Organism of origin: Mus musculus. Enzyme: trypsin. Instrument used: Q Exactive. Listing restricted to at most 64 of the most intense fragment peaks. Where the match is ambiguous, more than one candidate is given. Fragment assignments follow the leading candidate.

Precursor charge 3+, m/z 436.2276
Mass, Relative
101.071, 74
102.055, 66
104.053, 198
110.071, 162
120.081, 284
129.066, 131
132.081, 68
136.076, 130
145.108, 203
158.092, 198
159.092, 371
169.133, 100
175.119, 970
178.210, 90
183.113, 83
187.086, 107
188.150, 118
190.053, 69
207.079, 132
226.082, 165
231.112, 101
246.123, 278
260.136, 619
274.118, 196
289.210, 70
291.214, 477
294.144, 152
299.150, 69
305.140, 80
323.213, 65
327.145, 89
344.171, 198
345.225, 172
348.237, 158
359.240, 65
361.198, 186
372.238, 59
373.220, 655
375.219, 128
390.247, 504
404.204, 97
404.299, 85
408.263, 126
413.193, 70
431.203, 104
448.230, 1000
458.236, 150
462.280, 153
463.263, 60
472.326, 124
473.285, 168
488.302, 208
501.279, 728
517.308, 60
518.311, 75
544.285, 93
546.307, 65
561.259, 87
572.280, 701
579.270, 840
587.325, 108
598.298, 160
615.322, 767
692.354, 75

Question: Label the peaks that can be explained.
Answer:
- 175.119: y1 +R
- 361.198: y2 +W
- 448.230: y3 +S
- 579.270: y4 +M
- 692.354: y5 +L
- 260.136: b1 +[+144.1021]-D
- 373.220: b2 +L
- 501.279: b3 +Q
- 615.322: b4 +N
- 158.092: y1-NH3
- 344.171: y2-NH3
- 431.203: y3-NH3
- 561.259: y4-H2O
- 598.298: b4-NH3
- 345.225: a2
- 473.285: a3
- 587.325: a4
- 246.123: internal SW-CO
- 274.118: internal SW
- 101.071: immonium Q
- 104.053: immonium M
- 159.092: immonium W
- 145.108: tag ion

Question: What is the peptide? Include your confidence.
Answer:
1. [+144.1021]-DLQNLMSWR (confident, 99%)

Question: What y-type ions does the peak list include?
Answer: y1, y2, y3, y4 and y5.

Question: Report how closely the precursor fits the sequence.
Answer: The calculated value is m/z 436.2280, and the resulting error is -0.9 ppm.